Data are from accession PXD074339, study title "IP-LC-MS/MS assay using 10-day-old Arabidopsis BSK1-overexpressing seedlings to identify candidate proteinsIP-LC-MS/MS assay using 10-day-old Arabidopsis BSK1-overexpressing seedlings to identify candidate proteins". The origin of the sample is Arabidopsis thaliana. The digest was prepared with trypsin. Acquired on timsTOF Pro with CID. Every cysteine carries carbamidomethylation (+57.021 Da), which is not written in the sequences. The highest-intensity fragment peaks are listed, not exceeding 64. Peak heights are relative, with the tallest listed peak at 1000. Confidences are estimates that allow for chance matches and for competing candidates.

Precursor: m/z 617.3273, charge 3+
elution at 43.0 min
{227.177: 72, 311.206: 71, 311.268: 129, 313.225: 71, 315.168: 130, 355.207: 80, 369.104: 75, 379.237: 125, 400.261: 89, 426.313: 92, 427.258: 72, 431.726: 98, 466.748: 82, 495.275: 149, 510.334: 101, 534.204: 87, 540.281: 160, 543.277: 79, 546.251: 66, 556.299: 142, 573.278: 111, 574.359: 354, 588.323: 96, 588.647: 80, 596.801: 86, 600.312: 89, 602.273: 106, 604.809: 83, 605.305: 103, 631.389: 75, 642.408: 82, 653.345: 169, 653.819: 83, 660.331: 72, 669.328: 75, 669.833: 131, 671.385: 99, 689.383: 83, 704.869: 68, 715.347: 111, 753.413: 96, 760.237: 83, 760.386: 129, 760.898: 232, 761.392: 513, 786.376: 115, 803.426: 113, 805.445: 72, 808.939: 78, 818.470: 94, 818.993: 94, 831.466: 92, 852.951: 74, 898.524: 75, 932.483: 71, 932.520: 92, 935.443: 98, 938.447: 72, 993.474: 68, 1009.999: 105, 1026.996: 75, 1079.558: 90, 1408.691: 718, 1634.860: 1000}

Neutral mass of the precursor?
Applying (m/z − 1.00728) × 3 yields 1848.960 Da.

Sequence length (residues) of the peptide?
16 amino acid residues.

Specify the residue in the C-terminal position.
Lysine, written K.

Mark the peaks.
y(14) = 1634.860 | y(12) = 1408.691 | y(13)^2 = 761.392 | y(5) = 574.359 | y(9)^2 = 540.281 | b(13)^2 = 760.386 | y(10)^2 iso1 = 605.305 | y(6)-H2O = 671.385 | y(15)^3 = 588.323 | b(7)-H2O = 753.413 | internal-KILA = 426.313 | y(9) = 1079.558 | y(10)^2 = 604.809 | y(6) = 689.383 | y(8)^2 = 466.748 | y(14)-H2O^2 = 808.939 | y(11)^2 = 669.328 | internal-IL = 227.177 | internal-ILAE = 427.258 | y(11)-H2O^2 = 660.331 | b(3)-H2O = 311.206 | y(3)-H2O = 313.225 | y(8) = 932.483

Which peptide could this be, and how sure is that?
1. SKILAEEFGWDKDLAK: secure